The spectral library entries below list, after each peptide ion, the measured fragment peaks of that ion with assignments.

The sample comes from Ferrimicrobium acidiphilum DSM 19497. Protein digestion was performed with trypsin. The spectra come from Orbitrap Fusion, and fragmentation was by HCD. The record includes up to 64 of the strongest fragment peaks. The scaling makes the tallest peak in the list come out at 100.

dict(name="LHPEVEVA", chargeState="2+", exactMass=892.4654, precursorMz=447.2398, peak_mz=np.array([102.054, 110.071, 130.049, 165.959, 166.061, 183.113, 189.123, 199.109, 223.154, 227.102, 229.118, 234.123, 246.786, 251.150, 274.663, 298.177, 326.171, 339.683, 343.014, 353.182, 361.026, 386.149, 409.204, 427.221, 431.088, 455.214, 477.245, 526.285, 536.268, 548.318, 554.282, 568.299, 576.314, 592.279, 667.372, 677.360, 687.348, 705.357, 776.425, 786.413, 804.425, 885.170]), i=np.array([8, 2, 4, 1, 2, 3, 18, 1, 3, 9, 3, 4, 1, 20, 3, 2, 13, 2, 5, 7, 10, 1, 2, 3, 2, 55, 10, 4, 2, 3, 8, 2, 25, 3, 2, 8, 3, 100, 4, 2, 17, 1]), label=["Imm-E", "Imm-H", "", "", "", "", "y2", "PE-CO internal", "a2", "PE internal", "EV internal", "", "", "b2", "", "", "PEV internal", "", "", "b6++", "", "", "", "", "", "PEVE internal", "b4", "", "", "a5", "PEVEV internal", "", "b5", "", "", "a6", "b6-H2O", "b6", "a7", "b7-H2O", "b7", ""])
Probability: 98%